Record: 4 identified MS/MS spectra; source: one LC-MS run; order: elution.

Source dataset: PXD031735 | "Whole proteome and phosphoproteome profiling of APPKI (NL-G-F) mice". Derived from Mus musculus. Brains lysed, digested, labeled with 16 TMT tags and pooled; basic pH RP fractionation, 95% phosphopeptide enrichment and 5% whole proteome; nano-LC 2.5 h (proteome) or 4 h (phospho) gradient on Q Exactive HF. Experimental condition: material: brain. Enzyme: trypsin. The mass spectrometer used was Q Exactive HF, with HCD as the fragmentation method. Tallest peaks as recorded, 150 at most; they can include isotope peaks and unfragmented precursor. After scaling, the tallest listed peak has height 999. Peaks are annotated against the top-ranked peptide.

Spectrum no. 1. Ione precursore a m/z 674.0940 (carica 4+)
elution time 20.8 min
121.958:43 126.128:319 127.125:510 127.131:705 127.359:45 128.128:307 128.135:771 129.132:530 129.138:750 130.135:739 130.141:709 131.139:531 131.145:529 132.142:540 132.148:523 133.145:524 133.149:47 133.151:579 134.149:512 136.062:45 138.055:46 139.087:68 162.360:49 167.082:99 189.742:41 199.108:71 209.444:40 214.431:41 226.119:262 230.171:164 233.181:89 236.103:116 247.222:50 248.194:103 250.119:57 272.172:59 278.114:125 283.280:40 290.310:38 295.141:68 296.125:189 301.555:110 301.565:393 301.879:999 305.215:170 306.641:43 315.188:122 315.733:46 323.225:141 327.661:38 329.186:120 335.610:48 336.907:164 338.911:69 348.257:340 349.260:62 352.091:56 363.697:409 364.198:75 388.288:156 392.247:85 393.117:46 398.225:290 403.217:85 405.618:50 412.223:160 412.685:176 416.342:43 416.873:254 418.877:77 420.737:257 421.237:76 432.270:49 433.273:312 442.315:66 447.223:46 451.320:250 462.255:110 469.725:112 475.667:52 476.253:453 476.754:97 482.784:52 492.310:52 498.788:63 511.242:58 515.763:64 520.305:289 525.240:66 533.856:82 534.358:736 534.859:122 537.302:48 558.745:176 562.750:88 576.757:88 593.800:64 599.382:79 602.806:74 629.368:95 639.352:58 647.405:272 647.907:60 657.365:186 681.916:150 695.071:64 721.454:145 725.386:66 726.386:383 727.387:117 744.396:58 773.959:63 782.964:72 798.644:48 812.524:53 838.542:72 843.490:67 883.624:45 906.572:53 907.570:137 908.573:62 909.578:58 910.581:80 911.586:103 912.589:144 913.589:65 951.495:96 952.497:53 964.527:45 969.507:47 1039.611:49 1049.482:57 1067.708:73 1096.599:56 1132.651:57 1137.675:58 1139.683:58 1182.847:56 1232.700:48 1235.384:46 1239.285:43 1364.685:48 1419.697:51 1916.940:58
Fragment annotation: 451.32 = y1 +K(tmtpro) | 883.62 = y2 +K(tmtpro) | 442.32 = y2^2+ | 1067.71 = y4 +PS | 534.36 = y4^2+ | 647.41 = y6^2+ +PE | 433.27 = b1 +(tmtpro)-Q | 520.31 = b2 +S | 657.37 = b3 +H | 329.19 = b3^2+ | 412.69 = b4^2+ +S(ph) | 1049.48 = b6 +PQ | 525.24 = b6^2+ | 681.92 = y7-98^2+ | 773.96 = y9-98^2+ | 639.35 = b3-18 | 726.39 = b4-98 | 363.70 = b4-98^2+ | 412.22 = b5-98^2+ | 951.50 = b6-98 | 476.25 = b6-98^2+ | 492.31 = a2 | 629.37 = a3 | 352.09 = int PSS(ph) | 393.12 = int S(ph)PQ | 843.49 = int PEPSK(tmtpro) | 305.22 = whole tag | 126.13 = reporter ion | 127.13 = reporter ion | 127.13 = reporter ion | 128.13 = reporter ion | 128.14 = reporter ion | 129.13 = reporter ion | 129.14 = reporter ion | 130.14 = reporter ion | 130.14 = reporter ion | 131.14 = reporter ion | 131.15 = reporter ion | 132.14 = reporter ion | 132.15 = reporter ion | 133.15 = reporter ion | 133.15 = reporter ion | 133.15 = reporter ion | 134.15 = reporter ion | 364.20 = b4-98^2+ isotope | 476.75 = b6-98^2+ isotope | 534.86 = y4^2+ isotope | 647.91 = y6^2+ isotope | 727.39 = b4-98 isotope | 952.50 = b6-98 isotope
Suggested sequence: (tmtpro)-QSHS(ph)PQPSS(ph)PEPSK(tmtpro)K(tmtpro) (95%)
Chemical formula: C92[13C]21H186N24[15N]6O40P2; Residues whose order the peaks leave open: P5-Q6, P7-S9, P10-E11, P12-S13

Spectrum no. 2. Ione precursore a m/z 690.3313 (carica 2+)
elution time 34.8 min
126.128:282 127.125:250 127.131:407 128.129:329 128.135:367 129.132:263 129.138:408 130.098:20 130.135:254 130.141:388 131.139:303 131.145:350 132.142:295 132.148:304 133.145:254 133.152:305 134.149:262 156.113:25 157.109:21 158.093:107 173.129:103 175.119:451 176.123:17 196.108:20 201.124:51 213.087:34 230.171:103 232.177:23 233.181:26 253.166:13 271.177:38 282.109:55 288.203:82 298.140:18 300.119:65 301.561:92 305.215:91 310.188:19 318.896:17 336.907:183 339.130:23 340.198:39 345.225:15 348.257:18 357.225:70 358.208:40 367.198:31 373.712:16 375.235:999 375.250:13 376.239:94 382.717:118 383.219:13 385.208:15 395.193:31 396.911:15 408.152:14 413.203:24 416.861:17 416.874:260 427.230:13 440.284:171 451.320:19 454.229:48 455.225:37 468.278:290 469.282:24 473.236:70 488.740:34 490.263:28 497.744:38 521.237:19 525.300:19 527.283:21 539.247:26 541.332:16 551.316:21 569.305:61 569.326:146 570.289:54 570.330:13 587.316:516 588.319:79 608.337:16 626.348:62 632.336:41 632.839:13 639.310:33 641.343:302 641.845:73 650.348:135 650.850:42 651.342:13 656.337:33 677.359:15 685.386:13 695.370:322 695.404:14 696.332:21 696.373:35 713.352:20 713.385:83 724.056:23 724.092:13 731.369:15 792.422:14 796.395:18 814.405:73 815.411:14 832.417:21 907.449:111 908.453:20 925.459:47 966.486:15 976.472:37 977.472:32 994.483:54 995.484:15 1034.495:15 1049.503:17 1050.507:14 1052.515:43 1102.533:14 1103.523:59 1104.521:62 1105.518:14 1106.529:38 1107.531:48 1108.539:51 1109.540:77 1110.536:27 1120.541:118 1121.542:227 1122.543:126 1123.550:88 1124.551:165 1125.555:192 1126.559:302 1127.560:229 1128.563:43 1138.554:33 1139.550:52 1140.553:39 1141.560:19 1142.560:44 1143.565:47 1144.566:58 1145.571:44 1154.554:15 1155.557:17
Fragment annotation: 175.12 = y1 +R | 288.20 = y2 +L | 375.24 = y3 +S | 490.26 = y4 +D | 587.32 = y5 +P | 468.28 = b1 +(tmtpro)-Y | 569.33 = b2 +T | 626.35 = b3 +G | 157.11 = y1-18 | 158.09 = y1-17 | 271.18 = y2-17 | 357.23 = y3-18 | 358.21 = y3-17 | 473.24 = y4-17 | 569.31 = y5-18 | 570.29 = y5-17 | 656.34 = y6-98 | 713.35 = y7-98 | 814.41 = y8-98 | 551.32 = b2-18 | 608.34 = b3-18 | 695.37 = b4-98 | 792.42 = b5-98 | 907.45 = b6-98 | 994.48 = b7-98 | 440.28 = a1 | 541.33 = a2 | 641.34 = prec-98^2+ | 173.13 = int SL-28 | 201.12 = int SL | 213.09 = int PD | 282.11 = int PDS-18 | 300.12 = int PDS | 413.20 = int PDSL | 305.22 = whole tag | 126.13 = reporter ion | 127.13 = reporter ion | 127.13 = reporter ion | 128.13 = reporter ion | 128.14 = reporter ion | 129.13 = reporter ion | 129.14 = reporter ion | 130.14 = reporter ion | 130.14 = reporter ion | 131.14 = reporter ion | 131.15 = reporter ion | 132.14 = reporter ion | 132.15 = reporter ion | 133.15 = reporter ion | 133.15 = reporter ion | 134.15 = reporter ion | 176.12 = y1 isotope | 376.24 = y3 isotope | 469.28 = b1 isotope | 570.33 = b2 isotope | 588.32 = y5 isotope | 641.85 = prec-98^2+ isotope | 696.37 = b4-98 isotope | 815.41 = y8-98 isotope | 908.45 = b6-98 isotope | 995.48 = b7-98 isotope
Suggested sequence: (tmtpro)-YTGS(ph)PDSLR (99%)
Chemical formula: C50[13C]7H92N13[15N]2O22P; Residues whose order the peaks leave open: none

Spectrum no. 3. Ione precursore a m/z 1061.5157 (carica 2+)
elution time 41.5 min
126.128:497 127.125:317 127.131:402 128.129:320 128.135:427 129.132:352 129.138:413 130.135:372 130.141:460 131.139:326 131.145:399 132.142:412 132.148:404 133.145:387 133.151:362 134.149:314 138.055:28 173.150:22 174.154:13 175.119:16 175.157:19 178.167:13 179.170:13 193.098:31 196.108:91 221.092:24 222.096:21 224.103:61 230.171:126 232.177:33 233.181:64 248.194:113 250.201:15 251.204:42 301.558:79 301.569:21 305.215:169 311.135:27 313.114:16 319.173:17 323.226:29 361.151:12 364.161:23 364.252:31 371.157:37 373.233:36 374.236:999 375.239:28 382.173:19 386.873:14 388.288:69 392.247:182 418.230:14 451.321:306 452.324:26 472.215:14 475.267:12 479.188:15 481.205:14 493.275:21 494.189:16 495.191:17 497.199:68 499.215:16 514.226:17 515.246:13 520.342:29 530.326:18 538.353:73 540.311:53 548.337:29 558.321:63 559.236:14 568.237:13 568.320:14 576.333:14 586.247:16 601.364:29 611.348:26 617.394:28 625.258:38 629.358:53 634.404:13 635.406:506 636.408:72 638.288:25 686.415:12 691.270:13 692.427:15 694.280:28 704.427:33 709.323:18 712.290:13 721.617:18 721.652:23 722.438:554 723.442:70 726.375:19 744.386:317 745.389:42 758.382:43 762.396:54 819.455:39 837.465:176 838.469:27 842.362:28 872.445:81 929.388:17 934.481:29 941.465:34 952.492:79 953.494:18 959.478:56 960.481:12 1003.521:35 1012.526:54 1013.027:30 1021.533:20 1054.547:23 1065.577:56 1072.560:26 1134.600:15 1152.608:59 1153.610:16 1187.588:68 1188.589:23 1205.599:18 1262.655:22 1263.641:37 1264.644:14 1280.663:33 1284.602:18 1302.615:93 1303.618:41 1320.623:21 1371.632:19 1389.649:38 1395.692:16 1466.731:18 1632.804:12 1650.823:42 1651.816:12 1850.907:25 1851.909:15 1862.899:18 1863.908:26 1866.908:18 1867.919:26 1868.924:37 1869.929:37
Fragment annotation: 451.32 = y1 +K(tmtpro) | 538.35 = y2 +S | 635.41 = y3 +P | 722.44 = y4 +S | 837.47 = y5 +D | 952.49 = y6 +D | 1065.58 = y7 +L | 1152.61 = y8 +S | 1280.66 = y9 +Q | 1395.69 = y10 +D | 1466.73 = y11 +A | 1650.82 = y13 +PS | 472.22 = b1 +(tmtpro)-S(ph) | 842.36 = b5 | 520.34 = y2-18 | 617.39 = y3-18 | 704.43 = y4-18 | 819.46 = y5-18 | 934.48 = y6-18 | 1134.60 = y8-18 | 1262.66 = y9-18 | 1263.64 = y9-17 | 1632.80 = y13-18 | 558.32 = b3-98 | 638.29 = b3-18 | 629.36 = b4-98 | 709.32 = b4-18 | 744.39 = b5-98 | 872.45 = b6-98 | 959.48 = b7-98 | 1072.56 = b8-98 | 1187.59 = b9-98 | 1302.62 = b10-98 | 1389.65 = b11-98 | 1012.53 = prec-98^2+ | 371.16 = int PSAD | 499.22 = int PSADQ | 586.25 = int PSADQS | 305.22 = whole tag | 126.13 = reporter ion | 127.13 = reporter ion | 127.13 = reporter ion | 128.13 = reporter ion | 128.14 = reporter ion | 129.13 = reporter ion | 129.14 = reporter ion | 130.14 = reporter ion | 130.14 = reporter ion | 131.14 = reporter ion | 131.15 = reporter ion | 132.14 = reporter ion | 132.15 = reporter ion | 133.15 = reporter ion | 133.15 = reporter ion | 134.15 = reporter ion | 452.32 = y1 isotope | 636.41 = y3 isotope | 723.44 = y4 isotope | 745.39 = b5-98 isotope | 838.47 = y5 isotope | 953.49 = y6 isotope | 960.48 = b7-98 isotope | 1013.03 = prec-98^2+ isotope | 1153.61 = y8 isotope | 1188.59 = b9-98 isotope | 1264.64 = y9-17 isotope | 1303.62 = b10-98 isotope | 1651.82 = y13 isotope
Suggested sequence: (tmtpro)-S(ph)PSADQSLDDSPSK(tmtpro) (95%)
Chemical formula: C73[13C]14H143N18[15N]4O36P; Residues whose order the peaks leave open: P2-S3

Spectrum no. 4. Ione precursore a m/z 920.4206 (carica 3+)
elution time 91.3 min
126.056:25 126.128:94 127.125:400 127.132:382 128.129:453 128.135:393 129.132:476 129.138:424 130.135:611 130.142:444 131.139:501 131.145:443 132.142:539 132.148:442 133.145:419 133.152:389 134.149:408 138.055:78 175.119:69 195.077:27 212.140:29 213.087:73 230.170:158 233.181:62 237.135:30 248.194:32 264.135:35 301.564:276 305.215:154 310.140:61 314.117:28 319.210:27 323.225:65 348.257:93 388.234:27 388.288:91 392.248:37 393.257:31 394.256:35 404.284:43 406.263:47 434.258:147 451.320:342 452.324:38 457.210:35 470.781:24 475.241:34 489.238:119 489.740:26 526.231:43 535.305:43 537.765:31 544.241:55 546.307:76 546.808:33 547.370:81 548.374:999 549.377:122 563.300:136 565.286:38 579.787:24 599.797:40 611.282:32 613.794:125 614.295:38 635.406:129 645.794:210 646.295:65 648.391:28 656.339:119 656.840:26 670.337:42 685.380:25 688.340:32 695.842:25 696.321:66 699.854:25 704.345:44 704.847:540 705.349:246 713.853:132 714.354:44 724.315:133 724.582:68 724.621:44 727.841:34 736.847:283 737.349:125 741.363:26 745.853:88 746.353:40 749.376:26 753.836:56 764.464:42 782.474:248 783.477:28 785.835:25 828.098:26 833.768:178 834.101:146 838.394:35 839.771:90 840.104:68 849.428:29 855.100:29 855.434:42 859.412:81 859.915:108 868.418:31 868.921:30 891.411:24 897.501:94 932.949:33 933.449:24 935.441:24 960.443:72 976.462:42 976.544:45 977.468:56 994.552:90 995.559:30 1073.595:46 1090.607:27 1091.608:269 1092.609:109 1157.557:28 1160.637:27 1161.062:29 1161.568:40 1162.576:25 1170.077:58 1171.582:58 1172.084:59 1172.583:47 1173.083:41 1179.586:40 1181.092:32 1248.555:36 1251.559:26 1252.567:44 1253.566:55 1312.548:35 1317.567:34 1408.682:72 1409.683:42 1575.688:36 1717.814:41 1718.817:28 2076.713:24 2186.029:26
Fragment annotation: 451.32 = y1 +K[+304.2071] | 548.37 = y2 +P | 635.41 = y3 +S | 782.47 = y4 +F | 897.50 = y5 +D | 994.55 = y6 +P | 1091.61 = y7 +P | 546.31 = y7^2+ | 434.26 = b1 +[+304.2071]-E | 563.30 = b2 +E | 724.32 = b3 +C[+58.0055] | 977.47 = b5 +PR | 489.24 = b5^2+ | 537.77 = b6^2+ +P | 611.28 = b7^2+ +M[+15.9949] | 764.46 = y4-18 | 976.54 = y6-18 | 1073.60 = y7-18 | 1160.64 = y8-98 | 960.44 = b5-17 | 1157.56 = b7-64 | 645.79 = b8-98^2+ | 785.84 = b10-98^2+ | 406.26 = a1 | 535.31 = a2 | 696.32 = a3 | 213.09 = int PD | 310.14 = int PPD | 457.21 = int PPDF | 544.24 = int PPDFS | 305.22 = whole tag | 126.13 = reporter ion | 127.13 = reporter ion | 127.13 = reporter ion | 128.13 = reporter ion | 128.14 = reporter ion | 129.13 = reporter ion | 129.14 = reporter ion | 130.14 = reporter ion | 130.14 = reporter ion | 131.14 = reporter ion | 131.15 = reporter ion | 132.14 = reporter ion | 132.15 = reporter ion | 133.15 = reporter ion | 133.15 = reporter ion | 134.15 = reporter ion | 452.32 = y1 isotope | 489.74 = b5^2+ isotope | 546.81 = y7^2+ isotope | 549.38 = y2 isotope | 646.30 = b8-98^2+ isotope | 783.48 = y4 isotope | 995.56 = y6 isotope | 1092.61 = y7 isotope
Suggested sequence: [+304.2071]-EEC[+58.0055]PRPM[+15.9949]S[+79.9663]IS[+79.9663]PPDFSPK[+304.2071] (90%)